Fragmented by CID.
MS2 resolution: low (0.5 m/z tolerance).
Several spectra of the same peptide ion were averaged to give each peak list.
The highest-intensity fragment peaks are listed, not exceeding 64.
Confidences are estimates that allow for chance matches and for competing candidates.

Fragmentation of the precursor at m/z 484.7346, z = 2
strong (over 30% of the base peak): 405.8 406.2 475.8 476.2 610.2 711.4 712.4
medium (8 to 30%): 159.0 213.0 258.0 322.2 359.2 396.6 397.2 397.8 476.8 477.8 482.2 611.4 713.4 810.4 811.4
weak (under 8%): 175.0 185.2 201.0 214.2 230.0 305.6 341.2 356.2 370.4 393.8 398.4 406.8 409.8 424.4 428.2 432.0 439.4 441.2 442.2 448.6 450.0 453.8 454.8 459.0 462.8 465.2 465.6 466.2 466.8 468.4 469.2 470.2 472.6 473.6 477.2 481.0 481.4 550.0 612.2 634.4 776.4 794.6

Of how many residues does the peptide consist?
Peptide length = 8 residues.

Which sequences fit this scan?
#1 SAVTQC(cam)FR (0.99)

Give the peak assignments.
159.0: b2; 258.0: b3; 322.2: y2; 341.2: b4-18; 356.2: y5^2; 359.2: b4; 405.8: y6^2; 465.2: y3-17; 469.2: b5-18; 470.2: b5-17; 475.8: precursor-18^2; 482.2: y3; 610.2: y4; 711.4: y5; 712.4: y5 M+1; 776.4: b7-18; 810.4: y6; 811.4: y6 M+1

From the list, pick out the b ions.
b2, b3 and b4.

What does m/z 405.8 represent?
It is y6^2 at m/z 405.8: the last 6 residues (VTQCFR), charge 2+.